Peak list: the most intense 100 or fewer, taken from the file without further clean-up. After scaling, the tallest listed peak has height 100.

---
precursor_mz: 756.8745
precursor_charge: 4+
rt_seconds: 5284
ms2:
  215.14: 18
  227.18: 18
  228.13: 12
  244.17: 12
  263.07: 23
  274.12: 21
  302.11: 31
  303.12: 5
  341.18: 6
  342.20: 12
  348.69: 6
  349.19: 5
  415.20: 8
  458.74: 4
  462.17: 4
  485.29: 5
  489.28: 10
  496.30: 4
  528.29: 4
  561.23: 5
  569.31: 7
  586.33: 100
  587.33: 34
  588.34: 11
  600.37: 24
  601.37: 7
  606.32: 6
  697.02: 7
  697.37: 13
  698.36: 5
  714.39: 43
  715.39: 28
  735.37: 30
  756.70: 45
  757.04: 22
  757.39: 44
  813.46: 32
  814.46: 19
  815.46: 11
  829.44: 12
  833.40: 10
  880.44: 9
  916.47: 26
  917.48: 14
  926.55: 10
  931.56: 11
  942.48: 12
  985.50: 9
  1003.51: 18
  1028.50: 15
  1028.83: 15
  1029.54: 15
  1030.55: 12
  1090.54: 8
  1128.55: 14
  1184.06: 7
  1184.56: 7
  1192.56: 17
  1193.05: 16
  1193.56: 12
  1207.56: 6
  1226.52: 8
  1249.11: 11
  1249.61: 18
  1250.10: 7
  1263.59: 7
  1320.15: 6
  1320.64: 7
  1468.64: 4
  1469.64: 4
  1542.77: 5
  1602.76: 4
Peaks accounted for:
  600.37 y5
  829.44 y7
  916.47 y8
  458.74 y8^2
  1192.56 y21^2
  1249.11 y22^2
  227.18 b2
  342.20 b3
  528.29 b4
  735.37 y13-H2O^2
  1184.06 y21-NH3^2
  341.18 internal PDK
  415.20 internal IDW
  601.37 y5 isotope
  917.48 y8 isotope
  1184.56 y21-NH3^2 isotope
  1193.05 y21^2 isotope
  1193.56 y21^2 2nd isotope
  1249.61 y22^2 isotope
Peptide: LIDWLEDAESHLDSELEISNDPDKIK, 90%
Mods: none
Molecular formula: C132H206N32O49
Precursor error: +2.6 ppm
Source protein: Microtubule-actin cross-linking factor 1, isoforms 6/7 (Macf1, Q69ZZ9)
Neutral mass: 3023.469 Da
Residues whose order the peaks leave open: E6-I18, N20-D21, P22-K26

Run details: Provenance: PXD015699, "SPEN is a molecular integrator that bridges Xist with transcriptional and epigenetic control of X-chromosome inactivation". The origin of the sample is Mus musculus. Sample details: material: nuclear extract; extract: GFP-trap immunoprecipitate. The proteins were cleaved with trypsin. Data were collected with HCD fragmentation on Q Exactive HF-X.